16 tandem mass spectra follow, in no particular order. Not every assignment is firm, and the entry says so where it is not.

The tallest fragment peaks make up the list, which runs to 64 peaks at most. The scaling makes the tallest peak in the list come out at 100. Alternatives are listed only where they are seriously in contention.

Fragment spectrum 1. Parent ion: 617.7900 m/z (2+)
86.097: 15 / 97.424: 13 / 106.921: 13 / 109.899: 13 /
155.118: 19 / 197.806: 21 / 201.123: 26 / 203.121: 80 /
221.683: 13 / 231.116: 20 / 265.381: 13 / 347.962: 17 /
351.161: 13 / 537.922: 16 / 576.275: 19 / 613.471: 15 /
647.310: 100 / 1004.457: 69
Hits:
1. VMDELAGTENR | 0.90
Precursor mass error: -0.4 ppm
Marked peaks: 647.310 y6, 203.121 a2, 1004.457 y9, 231.116 b2, 576.275 y5, 86.097 imm. L/I

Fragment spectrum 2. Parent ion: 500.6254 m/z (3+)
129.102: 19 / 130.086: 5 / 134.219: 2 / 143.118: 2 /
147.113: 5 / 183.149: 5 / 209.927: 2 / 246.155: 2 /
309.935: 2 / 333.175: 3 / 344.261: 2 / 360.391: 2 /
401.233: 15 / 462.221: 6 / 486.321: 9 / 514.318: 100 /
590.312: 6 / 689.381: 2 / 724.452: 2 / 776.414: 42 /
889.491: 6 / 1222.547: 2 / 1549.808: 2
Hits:
1. RIMLPISVKEGEK | 0.99
Precursor mass error: +0.2 ppm
Marked peaks: 514.318 b4, 776.414 y7, 129.102 y1-H2O, 401.233 b3, 486.321 a4, 590.312 y5, 462.221 y4, 889.491 y8, 130.086 y1-NH3, 147.113 y1, 333.175 y3, 689.381 y6, 724.452 b6

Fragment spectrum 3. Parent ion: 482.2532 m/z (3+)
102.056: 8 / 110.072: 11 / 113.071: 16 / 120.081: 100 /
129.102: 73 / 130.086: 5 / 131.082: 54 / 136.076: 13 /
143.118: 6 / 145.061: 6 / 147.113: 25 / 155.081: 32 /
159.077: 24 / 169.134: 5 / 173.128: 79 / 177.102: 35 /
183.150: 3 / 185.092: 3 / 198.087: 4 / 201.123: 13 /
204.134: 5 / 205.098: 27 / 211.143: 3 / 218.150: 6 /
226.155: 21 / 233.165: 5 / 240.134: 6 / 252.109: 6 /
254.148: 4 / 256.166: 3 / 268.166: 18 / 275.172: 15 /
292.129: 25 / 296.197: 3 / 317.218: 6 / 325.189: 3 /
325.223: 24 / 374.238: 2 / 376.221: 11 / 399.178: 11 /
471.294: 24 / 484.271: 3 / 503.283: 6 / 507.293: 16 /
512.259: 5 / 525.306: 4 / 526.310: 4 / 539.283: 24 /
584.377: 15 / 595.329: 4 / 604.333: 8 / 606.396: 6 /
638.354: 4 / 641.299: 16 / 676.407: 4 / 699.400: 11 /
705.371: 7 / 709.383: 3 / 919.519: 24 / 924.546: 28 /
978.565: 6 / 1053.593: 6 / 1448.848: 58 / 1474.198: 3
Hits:
1. HNFIEVTTADLGK | 0.99
Precursor mass error: +1.4 ppm
Marked peaks: 120.081 imm. F, 129.102 y1-H2O, 147.113 y1, 641.299 b5, 399.178 b3, 110.072 imm. H, 102.056 imm. E, 604.333 y6, 705.371 y7, 503.283 y5, 317.218 y3, 252.109 b2, 204.134 y2, 130.086 y1-NH3, 512.259 b4

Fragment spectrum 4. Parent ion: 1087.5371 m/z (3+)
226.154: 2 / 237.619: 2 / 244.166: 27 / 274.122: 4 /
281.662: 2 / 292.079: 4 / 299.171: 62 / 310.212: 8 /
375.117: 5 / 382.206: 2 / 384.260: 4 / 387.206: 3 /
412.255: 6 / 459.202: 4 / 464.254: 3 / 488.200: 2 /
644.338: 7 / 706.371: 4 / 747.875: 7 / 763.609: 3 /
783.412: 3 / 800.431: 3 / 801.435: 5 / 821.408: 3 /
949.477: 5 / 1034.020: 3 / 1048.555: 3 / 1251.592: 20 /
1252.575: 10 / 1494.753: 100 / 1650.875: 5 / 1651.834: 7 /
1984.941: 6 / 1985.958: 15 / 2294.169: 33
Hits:
1. GQILC[+57.0215]MTYPLVGNYGVPSFDVKDEYGLPK | 0.90
Precursor mass error: -1.2 ppm
Marked peaks: 1494.753 y13, 299.171 b3, 2294.169 y21, 244.166 y2, 310.212 int. PLV, 747.875 y13²⁺, 644.338 int. PLVGNY, 1984.941 y18, 412.255 b4, 292.079 int. C[+57.0215]M, 274.122 int. LC[+57.0215], 706.371 y6, 384.260 a4, 821.408 y7, 387.206 int. ILC[+57.0215], 1048.555 y9, 1034.020 y19-NH3²⁺, 226.154 y2-H2O

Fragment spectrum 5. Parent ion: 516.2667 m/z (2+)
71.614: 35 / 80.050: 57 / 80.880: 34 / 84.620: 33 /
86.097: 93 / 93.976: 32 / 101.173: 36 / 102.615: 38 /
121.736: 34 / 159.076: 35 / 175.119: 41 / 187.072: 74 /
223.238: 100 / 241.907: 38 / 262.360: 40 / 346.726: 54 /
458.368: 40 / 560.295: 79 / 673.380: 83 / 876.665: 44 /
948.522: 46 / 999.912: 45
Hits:
1. ADATITFHR | 0.99
Precursor mass error: -0.7 ppm
Marked peaks: 86.097 imm. L/I, 673.380 y5, 560.295 y4, 187.072 b2, 175.119 y1, 159.076 a2

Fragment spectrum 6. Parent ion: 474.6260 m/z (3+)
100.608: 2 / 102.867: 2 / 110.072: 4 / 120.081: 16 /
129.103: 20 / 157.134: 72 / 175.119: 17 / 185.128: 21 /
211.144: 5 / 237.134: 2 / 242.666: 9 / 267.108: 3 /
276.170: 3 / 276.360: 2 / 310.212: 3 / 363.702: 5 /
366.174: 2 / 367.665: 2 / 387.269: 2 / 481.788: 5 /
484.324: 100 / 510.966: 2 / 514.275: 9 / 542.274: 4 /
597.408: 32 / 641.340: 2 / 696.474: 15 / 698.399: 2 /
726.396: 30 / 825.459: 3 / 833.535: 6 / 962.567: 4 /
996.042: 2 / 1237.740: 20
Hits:
1. AIFKEHVLPLVR | 0.99
Precursor mass error: +0.5 ppm
Marked peaks: 484.324 y4, 157.134 a2, 597.408 y5, 726.396 b6, 185.128 b2, 1237.740 y10, 175.119 y1, 120.081 imm. F, 696.474 y6, 242.666 y4²⁺, 833.535 y7, 211.144 int. LP, 481.788 y8²⁺, 363.702 b6²⁺, 110.072 imm. H, 962.567 y8, 542.274 int. FKEH, 825.459 b7, 276.170 int. FK, 267.108 int. EH, 310.212 int. VLP, 387.269 y3, 698.399 a6, 237.134 int. HV

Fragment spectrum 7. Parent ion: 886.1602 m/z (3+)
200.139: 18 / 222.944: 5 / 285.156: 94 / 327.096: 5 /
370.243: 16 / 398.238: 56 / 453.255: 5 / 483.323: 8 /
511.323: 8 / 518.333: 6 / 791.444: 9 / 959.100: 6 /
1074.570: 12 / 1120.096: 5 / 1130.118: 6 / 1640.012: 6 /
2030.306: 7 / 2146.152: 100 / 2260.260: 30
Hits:
1. GINLLGATQGTKAGLEEVISWVSKGK | 0.60
Marked peaks: 2146.152 y21, 285.156 b3, 398.238 b4, 200.139 int. KA, 370.243 a4, 791.444 y7, 511.323 b5, 1130.118 y22²⁺, 518.333 y5

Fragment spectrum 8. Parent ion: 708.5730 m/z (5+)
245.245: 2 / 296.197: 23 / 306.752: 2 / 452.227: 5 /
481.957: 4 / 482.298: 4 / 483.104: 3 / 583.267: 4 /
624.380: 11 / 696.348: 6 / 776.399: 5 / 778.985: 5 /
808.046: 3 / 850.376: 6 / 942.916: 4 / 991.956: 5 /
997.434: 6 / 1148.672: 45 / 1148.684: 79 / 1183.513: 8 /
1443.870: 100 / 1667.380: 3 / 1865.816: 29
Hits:
1. SNLHMIEGDWKDEGSPSVLPVVPGHEVVGVVKK | 0.90
Precursor mass error: -0.1 ppm
Marked peaks: 1443.870 y14, 1148.684 y11, 1865.816 b17-H2O, 296.197 int. PVV, 624.380 y12²⁺, 1183.513 b10, 850.376 b15²⁺, 997.434 b9, 696.348 b6, 778.985 y15²⁺, 452.227 b4, 991.956 b18²⁺, 481.957 y14³⁺, 583.267 b5

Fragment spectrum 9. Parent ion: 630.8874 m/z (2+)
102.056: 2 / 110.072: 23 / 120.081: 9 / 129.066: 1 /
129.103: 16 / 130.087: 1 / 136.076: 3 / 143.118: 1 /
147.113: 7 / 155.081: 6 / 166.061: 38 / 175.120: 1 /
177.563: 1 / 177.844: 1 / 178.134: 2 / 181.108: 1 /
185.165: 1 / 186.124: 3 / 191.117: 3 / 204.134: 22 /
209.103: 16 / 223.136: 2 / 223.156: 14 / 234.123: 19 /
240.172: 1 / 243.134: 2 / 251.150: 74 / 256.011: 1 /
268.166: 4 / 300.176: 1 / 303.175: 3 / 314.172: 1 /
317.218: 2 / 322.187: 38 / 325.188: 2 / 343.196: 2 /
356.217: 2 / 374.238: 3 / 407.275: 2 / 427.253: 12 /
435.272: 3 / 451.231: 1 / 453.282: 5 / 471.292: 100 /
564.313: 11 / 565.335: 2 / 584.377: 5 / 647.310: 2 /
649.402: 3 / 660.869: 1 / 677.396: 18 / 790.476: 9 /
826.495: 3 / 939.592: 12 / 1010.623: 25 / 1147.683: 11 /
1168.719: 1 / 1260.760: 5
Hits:
1. IHALELIPGIGK | 0.99
Precursor mass error: +0.1 ppm
Marked peaks: 471.292 y5, 251.150 b2, 322.187 b3, 1010.623 y10, 110.072 imm. H, 204.134 y2, 677.396 b6, 209.103 int. HA, 129.103 y1-H2O, 223.156 a2, 427.253 int. ALEL, 939.592 y9, 1147.683 y11, 564.313 b5, 790.476 b7, 147.113 y1, 155.081 int. PG, 584.377 y6, 1260.760 p, 268.166 int. IPG, 649.402 a6, 186.124 y2-H2O, 435.272 b4, 374.238 y4, 826.495 y8, 317.218 y3, 243.134 int. LE, 102.056 imm. E, 356.217 int. LEL, 325.188 int. PGIG, 407.275 a4, 565.335 y11-H2O²⁺, 130.087 y1-NH3, 451.231 int. HALE, 314.172 int. ALE, 181.108 int. HA-CO

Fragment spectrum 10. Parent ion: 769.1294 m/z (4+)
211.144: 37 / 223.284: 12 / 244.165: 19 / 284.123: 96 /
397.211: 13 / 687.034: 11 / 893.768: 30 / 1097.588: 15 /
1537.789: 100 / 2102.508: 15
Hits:
1. DAPLPASM[+15.9949]QAHEEAAGDVGLAAYEKKYPK | 0.60
Marked peaks: 284.123 b3, 211.144 int. PL, 244.165 y2, 1097.588 y9, 397.211 b4

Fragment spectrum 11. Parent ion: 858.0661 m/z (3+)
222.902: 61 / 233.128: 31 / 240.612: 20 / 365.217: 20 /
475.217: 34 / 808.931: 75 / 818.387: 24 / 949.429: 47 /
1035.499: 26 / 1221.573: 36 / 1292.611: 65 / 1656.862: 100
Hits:
1. SSIHHQQMPYAAGEGQQDLEFAK | 0.90
Precursor mass error: -1.9 ppm
Marked peaks: 1292.611 y12, 949.429 b8, 1221.573 y11, 475.217 b8²⁺, 1035.499 y9, 818.387 b7, 365.217 y3

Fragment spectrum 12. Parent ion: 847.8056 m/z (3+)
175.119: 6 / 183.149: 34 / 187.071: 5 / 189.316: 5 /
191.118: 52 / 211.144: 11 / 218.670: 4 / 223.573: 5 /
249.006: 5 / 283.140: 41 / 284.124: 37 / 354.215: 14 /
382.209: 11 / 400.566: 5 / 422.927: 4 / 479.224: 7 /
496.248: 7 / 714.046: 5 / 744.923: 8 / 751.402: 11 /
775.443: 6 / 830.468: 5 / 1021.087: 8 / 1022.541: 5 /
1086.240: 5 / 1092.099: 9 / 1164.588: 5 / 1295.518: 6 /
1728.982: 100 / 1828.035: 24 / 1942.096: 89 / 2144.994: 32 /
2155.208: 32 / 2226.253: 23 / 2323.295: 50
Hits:
1. AFPANVNVAAVLSLAGIGVDRTMVR | 0.90
Precursor mass error: +2.1 ppm
Marked peaks: 1728.982 y17, 1942.096 y19, 191.118 a2, 2323.295 y23, 283.140 int. PAN, 2155.208 y21, 2226.253 y22, 382.209 int. PANV, 1021.087 y20²⁺, 175.119 y1

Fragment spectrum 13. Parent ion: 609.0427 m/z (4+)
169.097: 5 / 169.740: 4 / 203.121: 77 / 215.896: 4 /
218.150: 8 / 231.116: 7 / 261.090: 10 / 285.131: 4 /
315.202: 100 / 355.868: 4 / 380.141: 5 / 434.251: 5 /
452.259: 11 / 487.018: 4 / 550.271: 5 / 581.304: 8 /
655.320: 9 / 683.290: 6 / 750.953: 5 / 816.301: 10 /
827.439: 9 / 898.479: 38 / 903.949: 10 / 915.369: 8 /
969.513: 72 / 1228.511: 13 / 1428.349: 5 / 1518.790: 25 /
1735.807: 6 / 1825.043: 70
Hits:
1. VMEMHGETPPAFHAAFVEHPAK | 0.90
Precursor mass error: +0.5 ppm
Marked peaks: 315.202 y3, 203.121 a2, 969.513 y9, 898.479 y8, 1518.790 y14, 452.259 y4, 261.090 int. ME, 827.439 y7, 915.369 b8, 581.304 y5, 218.150 y2, 231.116 b2, 169.097 int. PA, 434.251 y4-H2O

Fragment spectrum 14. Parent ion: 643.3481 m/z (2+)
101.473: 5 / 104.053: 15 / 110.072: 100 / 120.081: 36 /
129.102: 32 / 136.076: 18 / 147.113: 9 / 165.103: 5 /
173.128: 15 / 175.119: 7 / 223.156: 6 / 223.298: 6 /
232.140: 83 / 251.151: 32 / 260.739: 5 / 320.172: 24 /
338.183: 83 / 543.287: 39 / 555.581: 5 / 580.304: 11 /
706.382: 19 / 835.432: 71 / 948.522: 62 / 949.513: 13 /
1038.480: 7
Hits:
1. SLHLEFLVDGR | 0.99
Precursor mass error: -0.8 ppm
Marked peaks: 110.072 imm. H, 232.140 y2, 338.183 b3, 835.432 y7, 948.522 y8, 543.287 y9²⁺, 120.081 imm. F, 251.151 int. LH, 320.172 b3-H2O, 706.382 y6, 173.128 a2, 580.304 b5, 175.119 y1, 223.156 int. LH-CO

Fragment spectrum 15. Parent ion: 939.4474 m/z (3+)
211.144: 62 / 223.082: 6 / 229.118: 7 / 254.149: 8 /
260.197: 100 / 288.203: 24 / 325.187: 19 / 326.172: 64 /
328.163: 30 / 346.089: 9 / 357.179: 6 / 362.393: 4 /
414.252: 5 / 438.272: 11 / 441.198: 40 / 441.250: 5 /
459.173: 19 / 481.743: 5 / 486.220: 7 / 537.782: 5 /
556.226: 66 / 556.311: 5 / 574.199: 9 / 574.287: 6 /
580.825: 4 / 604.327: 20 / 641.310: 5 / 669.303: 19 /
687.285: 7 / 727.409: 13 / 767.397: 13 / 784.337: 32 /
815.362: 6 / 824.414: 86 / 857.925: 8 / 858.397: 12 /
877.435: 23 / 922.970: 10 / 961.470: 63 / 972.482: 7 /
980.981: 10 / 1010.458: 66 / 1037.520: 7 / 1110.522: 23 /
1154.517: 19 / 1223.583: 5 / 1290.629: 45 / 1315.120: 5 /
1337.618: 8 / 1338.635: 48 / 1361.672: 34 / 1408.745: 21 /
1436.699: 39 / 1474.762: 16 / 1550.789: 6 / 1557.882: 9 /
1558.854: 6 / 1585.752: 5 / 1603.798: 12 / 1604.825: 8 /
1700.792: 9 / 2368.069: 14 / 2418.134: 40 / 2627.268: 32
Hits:
1. GMPLDDDIDLQELASELHGYTGADIK | 0.90
Precursor mass error: -0.7 ppm
Marked peaks: 260.197 y2, 824.414 y8, 556.226 int. PLDDD, 326.172 int. PLD, 961.470 y9, 1290.629 y12, 441.198 int. PLDD, 2418.134 y22, 1361.672 y13, 604.327 y6, 459.173 int. LDDD, 1474.762 y14, 767.397 y7, 1603.798 y15, 922.970 y17²⁺, 346.089 int. DDD, 857.925 y16-NH3²⁺, 486.220 int. DLQE, 357.179 int. DLQ, 537.782 y10²⁺

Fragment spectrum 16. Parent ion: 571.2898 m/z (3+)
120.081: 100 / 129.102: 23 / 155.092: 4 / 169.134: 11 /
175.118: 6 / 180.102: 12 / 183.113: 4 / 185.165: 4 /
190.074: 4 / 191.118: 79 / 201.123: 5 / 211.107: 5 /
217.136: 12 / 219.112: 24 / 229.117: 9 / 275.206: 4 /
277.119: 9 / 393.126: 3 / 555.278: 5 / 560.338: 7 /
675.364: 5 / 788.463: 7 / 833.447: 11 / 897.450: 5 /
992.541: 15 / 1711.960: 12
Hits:
1. AFEVDGTGFIDIGDKK | 0.90
Precursor mass error: +0.6 ppm
Marked peaks: 120.081 imm. F, 191.118 a2, 219.112 b2, 129.102 y1-H2O, 992.541 y9, 229.117 int. EV, 277.119 int. FE, 560.338 y5, 201.123 int. EV-CO, 211.107 int. EV-H2O, 675.364 y6, 275.206 y2

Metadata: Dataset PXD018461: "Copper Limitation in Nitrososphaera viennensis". Biological source: Nitrososphaera viennensis EN76. Biomass filtered, bead-beating lysis, TRIzol protein extraction, methanol/acetone wash, in-solution Lys-C/trypsin digestion, desalting; 0.5 µg peptides on EASY-Spray C18, label-free DDA HCD on Q Exactive Plus. Protein cleavage by trypsin. Spectra were acquired on Q Exactive Plus. Where isotope peaks gave a fragment's charge, it was converted to its singly charged m/z.